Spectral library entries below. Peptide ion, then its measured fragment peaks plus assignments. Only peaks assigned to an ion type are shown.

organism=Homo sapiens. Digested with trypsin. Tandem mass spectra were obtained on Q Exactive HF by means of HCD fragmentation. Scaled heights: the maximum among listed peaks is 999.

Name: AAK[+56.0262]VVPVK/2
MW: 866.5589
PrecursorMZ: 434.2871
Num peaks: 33
70.066 264 Imm-P
72.082 87 Imm-V
84.082 290 Imm-K-NH3
115.087 414 a2
129.103 170 y1-H2O
130.087 137 y1-NH3
143.082 249 b2
147.113 365 y1
169.134 101 internal VP-CO
197.129 134 internal VP
199.145 22 internal VV
228.173 13 y2-H2O
246.182 65 y2
256.166 136 internal AK[+56.0262]
256.202 101 internal K[+56.0262]V-CO
284.197 110 internal K[+56.0262]V
296.198 40 internal VVP
309.193 15 b3-H2O
325.223 34 y3-H2O
327.203 483 b3
343.235 999 y3
355.232 67 internal AK[+56.0262]V
363.250 223 y6^2+
398.278 14 a4
398.769 117 y7^2+
426.271 127 b4
442.303 266 y4
454.305 33 internal AK[+56.0262]VV
480.318 24 internal K[+56.0262]VVP
525.342 76 b5
541.372 299 y5
725.493 135 y6
796.526 17 y7
Est. probability: 90%

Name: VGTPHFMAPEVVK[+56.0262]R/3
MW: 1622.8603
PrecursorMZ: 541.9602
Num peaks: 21
120.081 324 Imm-F
175.119 638 y1
229.657 113 y3^2+
230.149 112 a3
359.240 335 y2
392.241 581 y6^2+
458.311 711 y3
557.378 999 y4
584.267 127 internal PHFMA
668.419 740 y5-H2O
674.857 111 y11-H2O^2+
686.421 765 y5
762.898 147 y13^2+
770.360 116 b7
783.472 881 y6
823.389 215 b8-H2O
841.395 351 b8
854.513 339 y7
985.544 294 y8
1132.618 338 y9
1269.676 119 y10
Est. probability: 90%

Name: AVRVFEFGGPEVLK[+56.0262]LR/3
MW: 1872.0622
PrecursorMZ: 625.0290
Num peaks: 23
143.118 113 a2
155.083 137 internal GP
158.094 124 y1-NH3
175.120 591 y1
199.109 216 internal PE-CO
227.105 353 internal PE
284.126 103 internal GPE
288.205 209 y2
298.212 94 internal LK[+56.0262]
326.175 142 internal PEV
455.788 421 y7^2+
472.329 398 y3
573.358 131 b5
585.411 999 y4
684.477 702 y5
702.398 513 b6
813.521 359 y6
849.475 191 b7
906.500 266 b8
910.581 256 y7
963.511 851 b9
1161.620 128 a11
1189.612 255 b11
Est. probability: 90%

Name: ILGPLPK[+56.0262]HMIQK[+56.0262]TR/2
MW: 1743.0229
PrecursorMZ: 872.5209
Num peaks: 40
127.087 67 internal GP-CO
155.082 145 internal GP
175.120 181 y1
183.150 92 internal PL-CO
199.181 136 a2
211.145 51 internal PL
227.177 55 b2
254.187 39 internal PK[+56.0262]-CO
268.166 134 internal LGP
276.168 47 y2
282.182 172 internal PK[+56.0262]
284.199 66 b3
322.190 31 internal K[+56.0262]H
353.256 133 a4
381.251 122 b4
419.245 36 internal PK[+56.0262]H
460.291 29 y3
466.344 106 a5
485.273 65 y7^2+
494.338 58 b5
577.336 43 y8^2+
588.346 125 y4
616.854 34 y9-H2O^2+
617.354 35 y9-NH3^2+
625.857 887 y9^2+
701.434 133 y5
730.924 127 y11^2+
759.438 515 y12^2+
775.514 40 b7
815.976 227 y13^2+
832.475 235 y6
864.010 39 prec-NH3^2+
969.533 414 y7
1043.608 36 b9
1153.659 91 y8
1233.695 50 y9-NH3
1250.710 999 y9
1363.808 67 y10
1460.835 33 y11
1517.862 179 y12
Est. probability: 90%